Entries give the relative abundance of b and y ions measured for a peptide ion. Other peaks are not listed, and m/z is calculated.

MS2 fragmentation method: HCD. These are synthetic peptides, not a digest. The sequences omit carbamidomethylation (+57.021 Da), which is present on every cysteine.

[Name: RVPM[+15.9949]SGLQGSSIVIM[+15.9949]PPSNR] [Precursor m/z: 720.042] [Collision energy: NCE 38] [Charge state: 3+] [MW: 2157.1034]
m/z (Th)  rel. int. %  Ion
175.119  11  y1
237.127  2  y4^2
250.636  2  b4^2
256.177  11  b2
285.653  14  y5^2
294.152  1  b5^2
322.663  5  b6^2
359.171  2  y6^2
376.194  2  y3
379.205  5  b7^2
443.234  8  b8^2
471.745  14  b9^2
473.247  19  y4
500.265  6  b4
515.261  2  b10^2
570.299  100  y5
587.297  3  b5
615.319  6  b12^2
644.318  15  b6
717.335  21  y6
757.403  23  b7
830.419  22  y7
885.461  10  b8
929.487  14  y8
942.483  6  b9
1029.515  2  b10
1042.571  2  y9
1116.547  13  b11
1229.631  6  b12
1328.699  2  b13
$$$$

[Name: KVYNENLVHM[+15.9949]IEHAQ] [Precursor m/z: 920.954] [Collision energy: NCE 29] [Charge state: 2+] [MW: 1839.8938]
m/z (Th)  rel. int. %  Ion
147.076  21  y1
218.114  21  y2
228.171  11  b2
355.172  100  y3
391.234  18  b3
484.215  45  y4
505.277  8  b4
549.291  5  b9^2
597.299  24  y5
622.808  13  b10^2
634.320  21  b5
679.350  5  b11^2
725.841  11  y12^2
743.872  24  b12^2
744.334  39  y6
748.362  16  b6
807.372  55  y13^2
812.401  63  b13^2
847.920  63  b14^2
856.907  24  y14^2
861.446  29  b7
881.393  68  y7
960.515  50  b8
980.462  29  y8
1093.546  11  y9
1097.574  24  b9
1207.589  13  y10
1244.609  5  b10
1336.631  5  y11
1357.693  8  b11
1450.674  5  y12
1486.736  8  b12
$$$$

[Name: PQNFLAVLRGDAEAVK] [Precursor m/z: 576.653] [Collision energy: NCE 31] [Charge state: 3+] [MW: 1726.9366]
m/z (Th)  rel. int. %  Ion
147.113  32  y1
226.119  46  b2
246.181  11  y2
317.218  9  y3
340.162  12  b3
423.227  1  y8^2
479.769  3  y9^2
487.230  6  b4
517.298  7  y5
520.306  1  b9^2
529.304  5  y10^2
564.822  16  y11^2
600.314  3  b5
606.330  5  b11^2
621.364  18  y12^2
641.849  4  b12^2
671.351  2  b6
689.346  3  y7
694.898  22  y13^2
706.370  16  b13^2
741.889  20  b14^2
751.920  100  y14^2
770.420  1  b7
791.423  2  b15^2
815.949  45  y15^2
958.532  1  y9
1057.600  2  y10
1096.626  1  b10
1128.637  1  y11
1241.721  1  y12
$$$$

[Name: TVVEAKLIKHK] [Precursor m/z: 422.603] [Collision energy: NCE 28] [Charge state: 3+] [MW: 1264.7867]
m/z (Th)  rel. int. %  Ion
147.113  7  y1
201.123  29  b2
284.172  11  y2
383.769  2  y6^2
412.267  4  y3
419.287  16  y7^2
483.808  14  y8^2
525.351  9  y4
533.343  100  y9^2
582.877  11  y10^2
638.435  11  y5
766.530  5  y6
837.567  12  y7
966.609  4  y8
$$$$